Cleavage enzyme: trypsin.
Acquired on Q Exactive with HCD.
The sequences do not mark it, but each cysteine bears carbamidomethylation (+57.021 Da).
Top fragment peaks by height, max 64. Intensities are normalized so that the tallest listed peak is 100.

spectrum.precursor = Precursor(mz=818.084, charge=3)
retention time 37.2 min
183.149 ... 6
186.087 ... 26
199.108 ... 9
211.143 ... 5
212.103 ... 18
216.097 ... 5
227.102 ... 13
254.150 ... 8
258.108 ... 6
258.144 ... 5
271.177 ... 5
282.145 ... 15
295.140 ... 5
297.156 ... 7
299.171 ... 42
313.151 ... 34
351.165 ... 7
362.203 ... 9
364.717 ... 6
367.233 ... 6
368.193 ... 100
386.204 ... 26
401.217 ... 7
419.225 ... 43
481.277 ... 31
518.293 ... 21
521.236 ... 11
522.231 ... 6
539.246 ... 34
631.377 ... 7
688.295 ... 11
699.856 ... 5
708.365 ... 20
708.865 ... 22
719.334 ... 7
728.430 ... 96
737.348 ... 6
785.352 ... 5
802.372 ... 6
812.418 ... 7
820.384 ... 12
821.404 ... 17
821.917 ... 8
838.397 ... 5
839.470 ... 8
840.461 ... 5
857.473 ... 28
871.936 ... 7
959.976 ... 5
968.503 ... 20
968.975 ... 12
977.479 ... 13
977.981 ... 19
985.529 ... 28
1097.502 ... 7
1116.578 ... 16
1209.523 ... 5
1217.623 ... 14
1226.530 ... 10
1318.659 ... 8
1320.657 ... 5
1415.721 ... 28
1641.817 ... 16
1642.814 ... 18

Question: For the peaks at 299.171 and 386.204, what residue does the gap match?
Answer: Difference 87.033, in line with serine (S) (residue mass 87.032).

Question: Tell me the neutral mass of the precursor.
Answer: Result 2451.230 Da; calc: (m/z − 1.00728) × 3.

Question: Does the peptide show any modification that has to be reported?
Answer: No modifications to list.

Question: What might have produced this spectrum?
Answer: {"NALSIPNTPEPTTMQEPLVGSQK": 0.99}

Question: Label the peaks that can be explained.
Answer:
368.193 → b4-H2O
728.430 → y7
419.225 → y4
299.171 → b3
313.151 → int(PNT)
539.246 → int(PNTPE)
481.277 → b5-H2O
1415.721 → y13
985.529 → y9
857.473 → y8
386.204 → b4
186.087 → b2
708.865 → y13^2+ 13C
518.293 → y5
708.365 → y13^2+
968.503 → y9-NH3
977.981 → y18^2+ 13C
1642.814 → y15 13C
212.103 → int(PN)
821.404 → y15^2+
1116.578 → y10
1641.817 → y15
282.145 → b3-NH3
1217.623 → y11
977.479 → y18^2+
227.102 → int(PE)
968.975 → y18-NH3^2+
688.295 → int(PTTMQE)
199.108 → int(TP)
362.203 → y3
1318.659 → y12
839.470 → y8-H2O
631.377 → y6
871.936 → y16^2+
401.217 → y4-H2O
364.717 → y7^2+
367.233 → int(PLVG)
183.149 → int(IP-CO)
258.108 → int(QE)
271.177 → a3
258.144 → y2-NH3
295.140 → int(PNT-H2O)
216.097 → int(NT)
699.856 → y13-NH3^2+
211.143 → int(IP)

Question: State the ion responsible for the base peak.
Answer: Identity of m/z 368.193: b4-H2O - the first 4 residues (NALS), charge 1+ after loss of water.